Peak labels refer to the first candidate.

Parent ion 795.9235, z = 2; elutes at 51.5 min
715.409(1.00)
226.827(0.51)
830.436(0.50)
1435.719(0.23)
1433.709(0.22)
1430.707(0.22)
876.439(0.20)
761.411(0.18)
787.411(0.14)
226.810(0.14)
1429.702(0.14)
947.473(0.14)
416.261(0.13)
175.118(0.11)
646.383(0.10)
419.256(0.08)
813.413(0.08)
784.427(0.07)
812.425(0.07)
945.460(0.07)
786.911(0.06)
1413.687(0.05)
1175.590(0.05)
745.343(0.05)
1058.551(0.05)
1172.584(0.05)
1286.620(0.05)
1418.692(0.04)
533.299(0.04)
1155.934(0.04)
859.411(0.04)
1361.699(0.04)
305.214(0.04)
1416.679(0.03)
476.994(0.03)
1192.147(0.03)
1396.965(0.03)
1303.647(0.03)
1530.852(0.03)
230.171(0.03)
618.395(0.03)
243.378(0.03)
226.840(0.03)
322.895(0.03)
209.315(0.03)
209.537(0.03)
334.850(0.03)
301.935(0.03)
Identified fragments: y1 +R = 175.118, y7 = 830.436, y8 +D = 945.460, y9 +L = 1058.551, y10 +N = 1172.584, b1 +[+304.2071]-N = 419.256, b2 +N = 533.299, b3 +L = 646.383, b4 +D = 761.411, b9 = 1303.647, y7-H2O = 812.425, y7-NH3 = 813.413, b9-NH3 = 1286.620, precursor-H2O^2+ = 786.911, precursor-NH3^2+ = 787.411, cleaved tag = 305.214
Assignment: [+304.2071]-NNLDNAVEELR 99%
Formula: C60[13C]7H112N18[15N]2O24
Calculated monoisotopic mass: 1589.8334 Da
Bonds covered: 6 of 10
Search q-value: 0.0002
Observed mass: 1589.832 Da

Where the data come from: Digestion was done with trypsin. The peptides were measured on Orbitrap Fusion Lumos.